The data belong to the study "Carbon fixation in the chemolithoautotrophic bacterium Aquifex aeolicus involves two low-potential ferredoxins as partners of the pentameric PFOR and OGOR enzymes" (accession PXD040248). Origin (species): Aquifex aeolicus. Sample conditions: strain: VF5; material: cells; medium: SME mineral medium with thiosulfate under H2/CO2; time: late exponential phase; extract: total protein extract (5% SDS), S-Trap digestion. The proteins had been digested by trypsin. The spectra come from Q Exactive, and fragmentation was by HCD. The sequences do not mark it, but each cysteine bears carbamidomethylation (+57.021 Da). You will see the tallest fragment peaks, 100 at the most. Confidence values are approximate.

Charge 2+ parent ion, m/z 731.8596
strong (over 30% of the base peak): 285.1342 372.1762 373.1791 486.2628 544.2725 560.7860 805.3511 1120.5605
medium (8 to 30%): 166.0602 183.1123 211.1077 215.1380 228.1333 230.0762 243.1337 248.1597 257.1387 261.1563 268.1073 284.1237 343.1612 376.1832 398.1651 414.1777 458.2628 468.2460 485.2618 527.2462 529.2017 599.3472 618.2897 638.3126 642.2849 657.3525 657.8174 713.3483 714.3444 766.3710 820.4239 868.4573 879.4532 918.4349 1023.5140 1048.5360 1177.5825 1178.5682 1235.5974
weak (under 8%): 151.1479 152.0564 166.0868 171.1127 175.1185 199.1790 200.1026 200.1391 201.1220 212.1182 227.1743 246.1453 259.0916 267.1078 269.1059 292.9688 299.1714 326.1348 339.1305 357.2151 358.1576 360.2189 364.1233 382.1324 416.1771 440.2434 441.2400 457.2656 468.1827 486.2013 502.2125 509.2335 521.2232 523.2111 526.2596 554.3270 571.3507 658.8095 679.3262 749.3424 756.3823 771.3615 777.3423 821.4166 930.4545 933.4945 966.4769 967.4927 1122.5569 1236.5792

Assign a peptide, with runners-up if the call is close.
1. LNDPGSIQNFETK (98%)

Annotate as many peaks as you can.
a2 at 200.1391, b2-17 at 211.1077, b2 at 228.1333, y2 at 248.1597, b3-17 at 326.1348, b3 at 343.1612, y10^2 at 560.7860, y11^2 at 618.2897, y5 at 638.3126, y6-17 at 749.3424, y6 at 766.3710, y7 at 879.4532, y8 at 966.4769, y9 at 1023.5140, y10 at 1120.5605, y11 at 1235.5974

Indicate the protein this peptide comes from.
Outer membrane efflux protein (aq_699, O66918), residues 94 to 106.

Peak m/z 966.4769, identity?
It is y8 at m/z 966.4769: the last 8 residues (SIQNFETK), charge 1+.